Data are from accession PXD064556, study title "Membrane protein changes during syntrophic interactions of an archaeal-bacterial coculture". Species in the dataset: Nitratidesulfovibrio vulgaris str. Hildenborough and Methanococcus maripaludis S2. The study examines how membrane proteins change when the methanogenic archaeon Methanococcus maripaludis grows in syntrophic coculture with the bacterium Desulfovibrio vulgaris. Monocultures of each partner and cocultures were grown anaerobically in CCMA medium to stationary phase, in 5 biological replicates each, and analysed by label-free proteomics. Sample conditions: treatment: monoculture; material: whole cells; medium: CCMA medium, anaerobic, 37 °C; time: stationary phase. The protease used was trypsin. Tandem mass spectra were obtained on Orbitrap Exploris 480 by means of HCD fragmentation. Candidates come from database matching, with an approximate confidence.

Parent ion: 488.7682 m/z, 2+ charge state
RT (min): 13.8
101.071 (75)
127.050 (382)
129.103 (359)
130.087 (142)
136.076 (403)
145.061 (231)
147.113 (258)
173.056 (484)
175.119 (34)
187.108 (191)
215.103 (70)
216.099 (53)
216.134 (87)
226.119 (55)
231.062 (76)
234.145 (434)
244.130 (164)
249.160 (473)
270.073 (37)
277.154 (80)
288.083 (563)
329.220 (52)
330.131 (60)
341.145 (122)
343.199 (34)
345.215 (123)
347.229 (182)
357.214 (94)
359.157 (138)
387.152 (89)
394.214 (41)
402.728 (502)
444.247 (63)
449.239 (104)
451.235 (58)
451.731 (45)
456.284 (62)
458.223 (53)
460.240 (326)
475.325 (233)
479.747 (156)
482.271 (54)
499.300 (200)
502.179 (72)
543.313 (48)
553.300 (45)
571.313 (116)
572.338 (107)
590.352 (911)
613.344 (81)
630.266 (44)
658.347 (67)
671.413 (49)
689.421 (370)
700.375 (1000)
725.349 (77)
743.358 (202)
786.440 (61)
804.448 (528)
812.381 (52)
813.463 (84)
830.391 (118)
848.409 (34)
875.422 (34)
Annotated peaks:
y1 175.119
y4 499.300
y5 613.344
y6 700.375
y7 813.463
b2 277.154
y4-NH3 482.271
a2 249.160
immonium Y 136.076
Proposed peptides:
1. YISNPNIR, 99%
Precursor error: +8.3 ppm
Bond coverage: 5 of 7
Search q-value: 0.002
Order taken from the database: P5-I7